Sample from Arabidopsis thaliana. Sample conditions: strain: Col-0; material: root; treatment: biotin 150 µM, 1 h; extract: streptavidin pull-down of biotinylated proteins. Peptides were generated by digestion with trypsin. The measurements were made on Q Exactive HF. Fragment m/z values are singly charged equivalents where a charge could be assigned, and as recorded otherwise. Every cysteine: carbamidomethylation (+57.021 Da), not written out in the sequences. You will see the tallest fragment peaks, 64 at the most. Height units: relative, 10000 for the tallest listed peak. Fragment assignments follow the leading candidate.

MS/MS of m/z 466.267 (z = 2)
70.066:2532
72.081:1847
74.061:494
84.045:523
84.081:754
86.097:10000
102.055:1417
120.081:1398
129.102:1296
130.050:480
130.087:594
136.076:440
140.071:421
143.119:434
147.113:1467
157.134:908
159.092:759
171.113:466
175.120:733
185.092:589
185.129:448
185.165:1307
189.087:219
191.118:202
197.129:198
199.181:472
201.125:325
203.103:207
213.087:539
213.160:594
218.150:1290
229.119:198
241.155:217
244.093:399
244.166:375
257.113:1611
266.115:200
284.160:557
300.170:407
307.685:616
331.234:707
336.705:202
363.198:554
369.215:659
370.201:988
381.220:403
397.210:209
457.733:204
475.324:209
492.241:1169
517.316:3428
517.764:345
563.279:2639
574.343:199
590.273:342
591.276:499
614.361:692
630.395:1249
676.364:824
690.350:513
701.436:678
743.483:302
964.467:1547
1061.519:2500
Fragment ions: 147.11 is y1, 218.15 is y2, 331.23 is y3, 517.32 is y4, 630.40 is y5, 701.44 is y6, 129.10 is y1-H2O, 130.09 is y1-NH3, 201.13 is y2-NH3, 213.09 is b2-H2O, 397.21 is b4-H2O, 102.06 is a1, 203.10 is a2, 74.06 is immonium T, 84.05 is immonium E-H2O, 84.08 is immonium K-NH3, 86.10 is immonium L/I, 159.09 is immonium W
Putative peptide: ETAIWIAK (confidence 50%) or ETAIWLAK (confidence 50%)
Mass alone cannot separate the I and L versions.
Measured neutral mass: 930.519 Da